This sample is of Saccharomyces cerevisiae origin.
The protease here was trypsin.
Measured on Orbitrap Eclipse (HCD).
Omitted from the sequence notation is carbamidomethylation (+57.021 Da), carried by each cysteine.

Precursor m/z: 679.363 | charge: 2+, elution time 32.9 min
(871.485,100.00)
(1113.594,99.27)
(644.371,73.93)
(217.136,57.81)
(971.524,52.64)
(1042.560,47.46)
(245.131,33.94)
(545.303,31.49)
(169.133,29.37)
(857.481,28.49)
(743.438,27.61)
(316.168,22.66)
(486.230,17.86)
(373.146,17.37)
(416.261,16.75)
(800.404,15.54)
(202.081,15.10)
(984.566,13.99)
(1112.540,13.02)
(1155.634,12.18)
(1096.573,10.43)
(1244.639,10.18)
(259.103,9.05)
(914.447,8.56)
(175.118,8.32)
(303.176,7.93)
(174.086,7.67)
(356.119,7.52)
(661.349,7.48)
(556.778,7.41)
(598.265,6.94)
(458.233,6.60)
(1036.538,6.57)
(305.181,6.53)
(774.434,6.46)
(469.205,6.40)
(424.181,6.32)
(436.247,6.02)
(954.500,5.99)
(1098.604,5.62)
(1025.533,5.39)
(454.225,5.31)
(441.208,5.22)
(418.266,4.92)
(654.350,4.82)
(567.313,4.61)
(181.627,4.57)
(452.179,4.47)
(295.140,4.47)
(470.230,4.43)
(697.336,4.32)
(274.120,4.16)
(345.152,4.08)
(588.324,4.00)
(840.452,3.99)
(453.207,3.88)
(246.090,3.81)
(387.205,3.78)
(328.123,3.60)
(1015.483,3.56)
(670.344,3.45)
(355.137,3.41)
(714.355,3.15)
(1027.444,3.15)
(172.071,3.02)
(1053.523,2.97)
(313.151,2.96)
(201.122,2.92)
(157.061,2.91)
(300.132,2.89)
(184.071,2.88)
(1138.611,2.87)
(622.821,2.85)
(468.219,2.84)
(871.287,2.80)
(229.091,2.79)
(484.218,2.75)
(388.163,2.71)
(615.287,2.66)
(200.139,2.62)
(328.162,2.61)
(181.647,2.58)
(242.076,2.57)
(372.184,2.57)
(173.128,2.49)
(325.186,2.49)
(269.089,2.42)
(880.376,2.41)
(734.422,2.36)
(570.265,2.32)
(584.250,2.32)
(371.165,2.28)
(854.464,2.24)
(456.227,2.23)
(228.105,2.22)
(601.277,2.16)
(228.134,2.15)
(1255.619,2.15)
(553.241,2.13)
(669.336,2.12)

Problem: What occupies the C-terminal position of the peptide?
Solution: Arginine (R).

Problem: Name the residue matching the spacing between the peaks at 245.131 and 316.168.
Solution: Spacing 71.037 -> alanine (A), residue mass 71.037.

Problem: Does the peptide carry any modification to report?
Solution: No, none.

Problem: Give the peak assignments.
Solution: 175.118 y1+; 303.176 y2+; 416.261 y3+; 545.303 y4+; 644.371 y5+; 743.438 y6+; 857.481 y7+; 971.524 y8+; 1042.560 y9+; 1113.594 y10+; 1244.639 y11+; 622.821 y11++; 245.131 b2+; 316.168 b3+; 387.205 b4+; 615.287 b6+; 714.355 b7+; 840.452 y7-NH3+; 954.500 y8-NH3+; 1025.533 y9-NH3+; 1096.573 y10-NH3+; 484.218 b5-NH3+; 598.265 b6-NH3+; 697.336 b7-NH3+; 217.136 a2+; 229.091 int(NN); 274.120 int(MAA); 300.132 int(ANN); 328.162 int(NNV); 371.165 int(AANN); 388.163 int(MAAN)

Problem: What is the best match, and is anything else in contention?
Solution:
#1 IMAANNVVELQR | firm

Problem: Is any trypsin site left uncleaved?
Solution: It has none.

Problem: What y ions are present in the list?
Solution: y1, y2, y3, y4, y5, y6, y7, y8, y9, y10 and y11.